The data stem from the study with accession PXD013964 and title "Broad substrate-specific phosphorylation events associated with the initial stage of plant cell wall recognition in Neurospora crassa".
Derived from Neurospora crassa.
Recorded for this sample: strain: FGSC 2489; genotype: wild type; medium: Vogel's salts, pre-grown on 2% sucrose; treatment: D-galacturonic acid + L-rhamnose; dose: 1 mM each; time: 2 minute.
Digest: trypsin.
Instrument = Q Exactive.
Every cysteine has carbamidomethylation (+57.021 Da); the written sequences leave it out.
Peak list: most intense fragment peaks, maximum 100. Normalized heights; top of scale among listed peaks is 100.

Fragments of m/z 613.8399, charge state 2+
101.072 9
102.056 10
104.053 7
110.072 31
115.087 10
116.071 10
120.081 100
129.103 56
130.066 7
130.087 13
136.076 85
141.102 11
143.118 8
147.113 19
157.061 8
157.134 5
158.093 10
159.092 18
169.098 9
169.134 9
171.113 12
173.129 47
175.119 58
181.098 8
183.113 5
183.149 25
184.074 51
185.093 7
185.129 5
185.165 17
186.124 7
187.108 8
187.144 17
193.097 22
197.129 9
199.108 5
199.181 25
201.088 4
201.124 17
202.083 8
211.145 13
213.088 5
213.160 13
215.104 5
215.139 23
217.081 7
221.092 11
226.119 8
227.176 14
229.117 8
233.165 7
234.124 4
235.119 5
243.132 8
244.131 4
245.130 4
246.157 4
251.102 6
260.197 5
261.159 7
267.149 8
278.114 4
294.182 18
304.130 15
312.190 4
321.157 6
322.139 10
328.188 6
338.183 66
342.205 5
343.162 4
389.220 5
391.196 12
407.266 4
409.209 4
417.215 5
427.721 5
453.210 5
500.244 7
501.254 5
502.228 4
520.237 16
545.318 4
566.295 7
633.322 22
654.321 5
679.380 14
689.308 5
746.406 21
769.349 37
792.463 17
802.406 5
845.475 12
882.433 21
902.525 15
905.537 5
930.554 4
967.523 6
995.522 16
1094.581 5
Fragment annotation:
* 136.076 = imm Y
* 158.093 = y1-NH3
* 175.119 = y1
* 193.097 = a2
* 221.092 = b2
* 304.130 = b3-H2O
* 321.157 = y2-NH3
* 322.139 = b3
* 338.183 = y2
* 342.205 = LLD internal
* 417.215 = b4-H2O
* 453.210 = y3
* 566.295 = y4
* 679.380 = y5
* 792.463 = y6
Putative IDs: {"GYTLLLLDYR": "very high"}
Mods: none
Formula: C58H91N13O16
Calculated monoisotopic mass: 1225.6707 Da
Share of listed intensity explained: 24%
Bonds covered: 8 of 9
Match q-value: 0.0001
Protein: Proline iminopeptidase (NCU07415, Q7S1F8)
Location: 103-112
Measured neutral mass: 1225.665 Da